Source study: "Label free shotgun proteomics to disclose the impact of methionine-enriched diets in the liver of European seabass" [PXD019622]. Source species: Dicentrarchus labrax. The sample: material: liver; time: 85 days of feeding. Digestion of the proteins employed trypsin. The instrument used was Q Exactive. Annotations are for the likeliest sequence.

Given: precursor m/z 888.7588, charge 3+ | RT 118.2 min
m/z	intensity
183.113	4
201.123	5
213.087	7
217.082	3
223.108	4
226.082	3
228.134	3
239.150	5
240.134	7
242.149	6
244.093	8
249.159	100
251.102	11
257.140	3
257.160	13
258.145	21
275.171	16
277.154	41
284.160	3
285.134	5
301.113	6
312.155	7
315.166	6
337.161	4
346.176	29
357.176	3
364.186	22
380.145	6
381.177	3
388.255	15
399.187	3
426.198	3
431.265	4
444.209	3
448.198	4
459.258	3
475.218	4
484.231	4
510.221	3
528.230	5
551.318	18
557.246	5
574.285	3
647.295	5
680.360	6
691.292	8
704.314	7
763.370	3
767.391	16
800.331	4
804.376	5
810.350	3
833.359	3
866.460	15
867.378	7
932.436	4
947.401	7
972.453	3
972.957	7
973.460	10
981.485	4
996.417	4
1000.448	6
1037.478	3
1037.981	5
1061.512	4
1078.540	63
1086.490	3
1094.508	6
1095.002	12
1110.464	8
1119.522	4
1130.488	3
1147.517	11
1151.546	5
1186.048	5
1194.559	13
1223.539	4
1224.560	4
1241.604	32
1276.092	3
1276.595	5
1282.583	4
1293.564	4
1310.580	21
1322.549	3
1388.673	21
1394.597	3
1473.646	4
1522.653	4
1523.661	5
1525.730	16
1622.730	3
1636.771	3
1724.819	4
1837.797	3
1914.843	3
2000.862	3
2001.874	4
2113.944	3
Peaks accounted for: SL-H2O internal 183.113, SL internal 201.123, PD internal 213.087, SE internal 217.082, YS-CO internal 223.108, NE-H2O internal 226.082, LN internal 228.134, LQ internal 242.149, NE internal 244.093, a2 249.159, YS internal 251.102, HF-CO internal 257.140, y2-H2O 257.160, y2-NH3 258.145, y2 275.171, b2 277.154, HF internal 285.134, NEG internal 301.113, PDV internal 312.155, SLN internal 315.166, AQH internal 337.161, b3-H2O 346.176, LNE internal 357.176, b3 364.186, SEY internal 380.145, y3 388.255, PDVS internal 399.187, SLNE internal 444.209, HFY internal 448.198, b4-H2O 459.258, YPDV internal 475.218, AQHF internal 484.231, PDVSE internal 528.230, y4 551.318, b5-NH3 574.285, y5 680.360, PDVSEY internal 691.292, y12++ 763.370, y6 767.391, y7 866.460, y16++ 972.957, y16++ isotope 973.460, y8 981.485, y17++ 1037.478, y17++ isotope 1037.981, y9-NH3 1061.512, y9 1078.540, y18++ 1094.508, y18++ isotope 1095.002, b19-NH3++ 1130.488, y20-NH3++ 1186.048, y20++ 1194.559, y10 1241.604, y21++ 1276.092, b11 1276.595, y11 1388.673, y12 1525.730, y13-NH3 1636.771, y14 1724.819, b18 2113.944
Best hit: IYSLNEGYAQHFYPDVSEYLQK
Estimated confidence: 99%
Modified residues: none; Molecular formula: C124H174N28O38; Theoretical neutral mass: 2663.2544 Da; Explained intensity: 78%; Cleavages seen: 18 of 21; Source protein: Fructose-1,6-bisphosphatase 1 (fbp1b, A0A8C4GRA8); Organism: Dicentrarchus labrax; Order not fixed by the main ion series: G7-Y8, A9-Q10, Q21-K22